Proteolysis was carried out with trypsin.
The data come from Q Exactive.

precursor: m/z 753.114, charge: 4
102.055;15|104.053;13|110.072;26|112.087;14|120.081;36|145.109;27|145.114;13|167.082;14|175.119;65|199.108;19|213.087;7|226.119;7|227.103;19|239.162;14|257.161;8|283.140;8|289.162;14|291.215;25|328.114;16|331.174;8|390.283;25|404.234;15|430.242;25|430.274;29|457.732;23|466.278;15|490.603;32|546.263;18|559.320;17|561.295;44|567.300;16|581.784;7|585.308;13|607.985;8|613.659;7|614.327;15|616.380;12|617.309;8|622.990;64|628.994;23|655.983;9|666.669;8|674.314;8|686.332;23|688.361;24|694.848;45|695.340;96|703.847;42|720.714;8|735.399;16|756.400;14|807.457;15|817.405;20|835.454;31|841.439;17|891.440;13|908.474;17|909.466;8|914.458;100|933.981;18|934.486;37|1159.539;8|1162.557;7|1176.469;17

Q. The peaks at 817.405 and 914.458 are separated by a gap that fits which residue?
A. The gap is 97.053, which matches proline (P), residue mass 97.053.

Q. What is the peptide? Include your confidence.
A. (+144.10)-VADEDRLGQK(+144.10)S(+79.97)PDANMPEEEGVVR
Chance of being right: 99%

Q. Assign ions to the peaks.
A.
y(1): 175.119
y(4): 430.274
y(5): 559.320
y(6): 688.361
y(7): 817.405
y(8): 914.458
y(8)^2: 457.732
y(10): 1159.539
b(3): 430.242
b(5): 674.314
y(2)-NH3: 257.161
b(11)-H3PO4^2: 735.399
b(13)-H3PO4^2: 841.439
b(15)-H3PO4^2: 933.981
Imm-E: 102.055
Imm-M: 104.053
Imm-R-NH3: 112.087
cleaved tag: 145.109
b(15)-H3PO4^2 13C: 934.486

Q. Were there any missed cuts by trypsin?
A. The peptide has 2, after R6 and K10.

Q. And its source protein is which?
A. CapZ-interacting protein (Rcsd1, Q3UZA1), residues 323 to 346.

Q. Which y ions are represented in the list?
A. y1, y4, y5, y6, y7, y8 and y10.